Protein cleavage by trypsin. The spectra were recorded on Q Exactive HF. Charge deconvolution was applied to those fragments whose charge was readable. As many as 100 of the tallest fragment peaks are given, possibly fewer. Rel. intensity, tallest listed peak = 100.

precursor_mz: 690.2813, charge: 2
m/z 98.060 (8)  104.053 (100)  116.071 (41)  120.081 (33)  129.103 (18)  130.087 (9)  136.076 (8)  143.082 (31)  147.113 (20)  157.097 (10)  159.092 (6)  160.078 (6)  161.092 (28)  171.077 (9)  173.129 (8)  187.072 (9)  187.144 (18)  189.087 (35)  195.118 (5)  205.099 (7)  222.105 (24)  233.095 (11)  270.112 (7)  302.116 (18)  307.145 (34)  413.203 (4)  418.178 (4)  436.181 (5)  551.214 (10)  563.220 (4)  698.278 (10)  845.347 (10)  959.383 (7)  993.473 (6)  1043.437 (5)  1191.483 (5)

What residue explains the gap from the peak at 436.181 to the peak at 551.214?
Peak-to-peak difference 115.033; matches aspartate (D), residue mass 115.027.

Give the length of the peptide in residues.
The peptide is 11 residues long.

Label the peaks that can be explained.
104.053 (imm M) | 120.081 (imm F) | 129.103 (y1-H2O) | 130.087 (y1-NH3) | 147.113 (y1) | 161.092 (a2) | 171.077 (b2-H2O) | 189.087 (b2) | 205.099 (TM-CO internal) | 233.095 (TM internal) | 302.116 (b3-H2O) | 307.145 (y2) | 418.178 (y3-H2O) | 436.181 (y3) | 551.214 (y4) | 698.278 (y5) | 845.347 (y6) | 959.383 (y7) | 1191.483 (y9)

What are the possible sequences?
1) STMTNFFDEC(+57.02)K, probability 99%

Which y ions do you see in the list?
y1, y2, y3, y4, y5, y6, y7 and y9.